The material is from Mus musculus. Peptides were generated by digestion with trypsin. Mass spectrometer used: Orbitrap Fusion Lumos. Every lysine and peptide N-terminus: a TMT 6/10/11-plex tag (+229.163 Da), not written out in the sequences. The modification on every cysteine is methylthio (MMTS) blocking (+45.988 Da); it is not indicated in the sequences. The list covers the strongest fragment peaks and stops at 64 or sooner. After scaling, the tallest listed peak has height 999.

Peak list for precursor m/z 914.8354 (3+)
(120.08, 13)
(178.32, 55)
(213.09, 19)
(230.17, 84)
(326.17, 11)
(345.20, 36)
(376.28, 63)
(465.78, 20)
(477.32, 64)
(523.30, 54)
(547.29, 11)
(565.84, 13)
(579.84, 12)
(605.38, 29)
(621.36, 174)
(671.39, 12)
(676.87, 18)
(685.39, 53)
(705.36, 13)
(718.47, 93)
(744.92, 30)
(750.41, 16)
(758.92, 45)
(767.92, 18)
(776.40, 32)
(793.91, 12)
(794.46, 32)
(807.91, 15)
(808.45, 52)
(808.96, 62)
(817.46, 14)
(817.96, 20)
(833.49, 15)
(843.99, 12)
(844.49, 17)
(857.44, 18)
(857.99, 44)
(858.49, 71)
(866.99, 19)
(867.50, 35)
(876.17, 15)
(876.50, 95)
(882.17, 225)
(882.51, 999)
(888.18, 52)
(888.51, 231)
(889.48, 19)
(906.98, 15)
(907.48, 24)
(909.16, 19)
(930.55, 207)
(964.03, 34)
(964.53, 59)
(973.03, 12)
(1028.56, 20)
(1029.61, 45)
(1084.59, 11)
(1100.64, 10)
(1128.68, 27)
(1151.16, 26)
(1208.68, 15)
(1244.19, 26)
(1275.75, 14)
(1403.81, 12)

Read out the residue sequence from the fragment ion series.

For the precursor at m/z 914.8354 in charge state 3+, the neutral mass is 2741.484 Da.

y ladder, read from the C-terminal end, beginning with water plus a proton (19.018):
y1 376.28: +357.26 = K(+229.16)
y2 477.32: +101.04 = T
y3 605.38: +128.06 = Q
y4 718.47: +113.09 = L/I
y5 833.49: +115.02 = D
y6 930.55: +97.06 = P
y7 1029.61: +99.06 = V
y8 1128.68: +99.07 = V
y9 1275.75: +147.07 = F
y10 1403.81: +128.06 = Q
Subtract the last y ion from the whole peptide (MH+): 1338.68 = an open gap

b ladder, starting at 1.007 for a proton, read from the N-terminus:
b1 345.20: +344.19 = D with the terminal +229.16
b3 547.29: +202.09 = a gap that may be A + M, or T + T (this step gives no order)
b5 705.36: +158.07 = a gap that may be A + S, or G + T (this step gives no order)
b6 776.40: +71.04 = A
b7 889.48: +113.08 = L/I

Between the cleavages of b 889.48 and y 1403.81, by the precursor mass: 450.21 = an open gap

The steps fix D[gap 202.09][gap 158.07]AL[gap 450.21]QFVVPDLQTK, where a mass stands for residues that they leave open. L stands for leucine or isoleucine, which have the same mass.

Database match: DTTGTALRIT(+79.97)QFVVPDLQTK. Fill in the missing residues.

The gap of 202.09 is TT, calculated 202.095.
The gap of 158.07 is GT, calculated 158.069.
The gap of 450.21 is RIT(+79.97), calculated 450.199.
Total: 2741.477 Da calculated, 2741.484 Da from the precursor.

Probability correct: 99%
Annotation: 120.08 immonium F, 213.09 internal-PD, 230.17 intact tag, 326.17 internal-PDL, 345.20 b1, 376.28 y1, 465.78 y6 2+, 477.32 y2, 523.30 b8 2+, 547.29 b3, 579.84 b9 2+, 605.38 y3, 621.36 b10-H3PO4 2+, 685.39 b11-H3PO4 2+, 705.36 b5, 718.47 y4, 758.92 b12-H3PO4 2+, 776.40 b6, 807.91 b12 2+, 808.45 b13-H3PO4 2+, 808.96 b13-H3PO4 2+ isotope, 833.49 y5, 857.44 b13 2+, 857.99 b14-H3PO4 2+, 858.49 b14-H3PO4 2+ isotope, 882.17 p-H3PO4 3+, 889.48 b7, 906.98 b14 2+, 907.48 b14 2+ isotope, 909.16 p-NH3 3+, 930.55 y6, 964.03 b16-H3PO4 2+, 964.53 b16-H3PO4 2+ isotope, 1028.56 b8-NH3, 1029.61 y7, 1084.59 b18-H3PO4 2+, 1128.68 y8, 1275.75 y9, 1403.81 y10